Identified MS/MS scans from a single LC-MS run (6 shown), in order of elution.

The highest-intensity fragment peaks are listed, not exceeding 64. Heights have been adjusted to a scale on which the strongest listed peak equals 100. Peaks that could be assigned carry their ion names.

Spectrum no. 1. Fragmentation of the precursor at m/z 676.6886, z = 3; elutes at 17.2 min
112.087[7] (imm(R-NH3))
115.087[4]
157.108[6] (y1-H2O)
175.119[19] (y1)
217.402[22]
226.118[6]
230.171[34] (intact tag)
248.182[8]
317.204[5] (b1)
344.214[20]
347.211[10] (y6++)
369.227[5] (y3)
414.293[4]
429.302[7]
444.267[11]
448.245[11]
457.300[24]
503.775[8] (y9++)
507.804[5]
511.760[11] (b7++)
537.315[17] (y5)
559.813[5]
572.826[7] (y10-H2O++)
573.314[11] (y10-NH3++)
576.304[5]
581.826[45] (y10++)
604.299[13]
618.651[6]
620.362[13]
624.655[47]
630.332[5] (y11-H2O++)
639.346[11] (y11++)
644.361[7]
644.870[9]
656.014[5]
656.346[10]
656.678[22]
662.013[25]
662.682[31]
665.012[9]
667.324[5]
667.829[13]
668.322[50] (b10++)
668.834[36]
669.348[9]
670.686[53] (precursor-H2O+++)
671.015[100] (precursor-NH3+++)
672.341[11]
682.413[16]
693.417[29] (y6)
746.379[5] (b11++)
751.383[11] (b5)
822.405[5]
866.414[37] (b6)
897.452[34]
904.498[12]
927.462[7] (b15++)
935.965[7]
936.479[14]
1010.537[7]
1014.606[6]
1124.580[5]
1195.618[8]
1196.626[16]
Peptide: (tmt)-SFGTEDRPTDRPAPPR
Estimated probability: 99%
Also possible: none
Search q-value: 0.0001
Residues the ladder does not order: F2-E5, P8-D10, P12-A13

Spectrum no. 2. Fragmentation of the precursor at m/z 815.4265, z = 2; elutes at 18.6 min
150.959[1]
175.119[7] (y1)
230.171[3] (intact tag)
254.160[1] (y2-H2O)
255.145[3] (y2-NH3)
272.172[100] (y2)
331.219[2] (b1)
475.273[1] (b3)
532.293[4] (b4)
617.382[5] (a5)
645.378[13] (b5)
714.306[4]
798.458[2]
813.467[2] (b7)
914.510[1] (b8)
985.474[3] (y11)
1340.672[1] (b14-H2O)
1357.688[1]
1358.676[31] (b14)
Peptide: (tmt)-TGSGIPATGGGTGDPR
Estimated probability: 99%
Also possible: none
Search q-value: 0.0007
Residues the ladder does not order: G2-S3, P6-A7, G9-D14

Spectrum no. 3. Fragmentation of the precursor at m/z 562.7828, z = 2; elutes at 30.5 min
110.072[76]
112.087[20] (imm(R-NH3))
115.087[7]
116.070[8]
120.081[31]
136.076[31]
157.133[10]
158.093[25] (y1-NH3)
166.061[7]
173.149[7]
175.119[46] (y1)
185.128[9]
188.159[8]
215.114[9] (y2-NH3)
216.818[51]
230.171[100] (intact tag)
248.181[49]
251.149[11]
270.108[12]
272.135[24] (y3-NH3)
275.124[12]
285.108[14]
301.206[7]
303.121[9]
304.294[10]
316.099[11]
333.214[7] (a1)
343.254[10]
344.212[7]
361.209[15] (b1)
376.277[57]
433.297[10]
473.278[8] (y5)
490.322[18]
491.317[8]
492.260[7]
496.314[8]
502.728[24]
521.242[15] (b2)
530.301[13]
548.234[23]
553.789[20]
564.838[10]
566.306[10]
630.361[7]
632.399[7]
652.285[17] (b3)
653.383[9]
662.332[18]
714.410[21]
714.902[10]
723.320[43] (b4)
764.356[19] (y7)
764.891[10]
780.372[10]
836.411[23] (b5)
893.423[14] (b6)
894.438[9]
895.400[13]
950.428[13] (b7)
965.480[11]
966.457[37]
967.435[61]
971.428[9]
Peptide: (tmt)-MC(cam)MALGGR
Estimated probability: 99%
Also possible: none
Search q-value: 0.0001
Residues the ladder does not order: none

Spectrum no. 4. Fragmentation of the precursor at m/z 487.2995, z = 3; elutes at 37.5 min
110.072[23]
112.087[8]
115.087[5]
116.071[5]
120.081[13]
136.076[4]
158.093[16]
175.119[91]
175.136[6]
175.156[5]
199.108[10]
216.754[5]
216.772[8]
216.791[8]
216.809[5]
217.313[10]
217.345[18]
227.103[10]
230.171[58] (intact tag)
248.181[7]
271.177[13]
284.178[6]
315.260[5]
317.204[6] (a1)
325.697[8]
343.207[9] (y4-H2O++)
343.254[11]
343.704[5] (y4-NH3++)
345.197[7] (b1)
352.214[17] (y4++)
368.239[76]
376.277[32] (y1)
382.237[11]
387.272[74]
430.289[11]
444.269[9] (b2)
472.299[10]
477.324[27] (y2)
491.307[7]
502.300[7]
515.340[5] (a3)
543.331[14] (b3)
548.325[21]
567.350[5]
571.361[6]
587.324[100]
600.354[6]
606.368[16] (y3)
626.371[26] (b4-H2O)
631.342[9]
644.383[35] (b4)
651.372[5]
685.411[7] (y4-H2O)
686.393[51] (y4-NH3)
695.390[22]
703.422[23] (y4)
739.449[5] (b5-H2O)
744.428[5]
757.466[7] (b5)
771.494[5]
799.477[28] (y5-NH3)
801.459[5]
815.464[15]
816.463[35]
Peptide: (tmt)-DVVTLPETK(tmt)
Estimated probability: 99%
Also possible: none
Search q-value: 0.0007
Residues the ladder does not order: none

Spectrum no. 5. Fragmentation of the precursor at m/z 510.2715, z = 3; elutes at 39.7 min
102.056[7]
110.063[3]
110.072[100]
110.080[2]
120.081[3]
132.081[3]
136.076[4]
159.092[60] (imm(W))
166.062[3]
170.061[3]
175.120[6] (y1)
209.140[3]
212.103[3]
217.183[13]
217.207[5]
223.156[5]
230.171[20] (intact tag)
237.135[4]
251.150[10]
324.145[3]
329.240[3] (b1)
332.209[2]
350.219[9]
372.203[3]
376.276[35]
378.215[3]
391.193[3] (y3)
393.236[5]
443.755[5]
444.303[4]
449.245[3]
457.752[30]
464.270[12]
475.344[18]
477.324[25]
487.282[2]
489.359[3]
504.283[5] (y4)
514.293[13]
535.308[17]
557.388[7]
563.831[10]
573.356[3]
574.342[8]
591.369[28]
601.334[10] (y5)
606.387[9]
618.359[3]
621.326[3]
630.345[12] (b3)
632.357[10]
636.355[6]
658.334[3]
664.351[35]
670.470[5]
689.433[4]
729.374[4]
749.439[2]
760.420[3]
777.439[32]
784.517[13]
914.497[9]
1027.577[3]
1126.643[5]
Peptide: (tmt)-VWDPNSPLTDR
Estimated probability: 90%
Also possible: none
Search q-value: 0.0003
Residues the ladder does not order: W2-D3, P4-S6, T9-D10
Apparently also in the isolation window: (tmt)-TLLLNHMVK(tmt) (3+, m/z 509.66): y1 at 376.28; b2 at 444.30; y2 at 475.34; b3 at 557.39; y3 at 606.39; b4 at 670.47; b5 at 784.52

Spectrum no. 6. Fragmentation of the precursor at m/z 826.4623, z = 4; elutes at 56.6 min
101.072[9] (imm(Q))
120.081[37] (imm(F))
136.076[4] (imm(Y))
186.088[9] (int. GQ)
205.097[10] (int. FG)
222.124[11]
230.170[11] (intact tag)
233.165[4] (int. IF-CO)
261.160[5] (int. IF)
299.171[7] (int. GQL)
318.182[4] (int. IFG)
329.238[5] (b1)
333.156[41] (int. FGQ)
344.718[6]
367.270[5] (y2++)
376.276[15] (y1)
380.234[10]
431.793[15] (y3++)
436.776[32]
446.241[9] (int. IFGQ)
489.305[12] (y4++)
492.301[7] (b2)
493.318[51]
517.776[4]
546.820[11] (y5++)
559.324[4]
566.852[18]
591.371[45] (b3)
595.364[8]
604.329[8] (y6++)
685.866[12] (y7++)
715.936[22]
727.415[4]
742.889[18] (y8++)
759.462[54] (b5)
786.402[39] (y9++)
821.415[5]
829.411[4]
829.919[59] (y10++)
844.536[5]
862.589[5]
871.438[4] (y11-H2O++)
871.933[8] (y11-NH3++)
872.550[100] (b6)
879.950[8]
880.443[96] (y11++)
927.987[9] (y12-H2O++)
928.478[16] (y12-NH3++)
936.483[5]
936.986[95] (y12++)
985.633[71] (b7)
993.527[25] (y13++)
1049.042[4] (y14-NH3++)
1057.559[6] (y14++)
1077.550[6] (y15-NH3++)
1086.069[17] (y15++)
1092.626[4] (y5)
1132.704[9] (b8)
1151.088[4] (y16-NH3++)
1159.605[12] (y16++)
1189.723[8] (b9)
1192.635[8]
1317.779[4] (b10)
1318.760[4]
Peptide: (tmt)-VYVPALIFGQLLTSSNYDDDEK(tmt)K(tmt)
Estimated probability: 99%
Also possible: none
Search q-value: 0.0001
Residues the ladder does not order: P4-A5

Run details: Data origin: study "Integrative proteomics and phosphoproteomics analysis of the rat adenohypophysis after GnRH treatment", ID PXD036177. The sample is from Rattus norvegicus. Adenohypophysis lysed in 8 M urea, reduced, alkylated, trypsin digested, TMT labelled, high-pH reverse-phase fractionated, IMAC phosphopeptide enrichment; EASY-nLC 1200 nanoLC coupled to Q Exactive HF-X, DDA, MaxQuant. Sample details: material: adenohypophysis; multiplexed conditions: negative control and GnRH (gonadorelin) treated. Protease: trypsin. Fragmentation by HCD.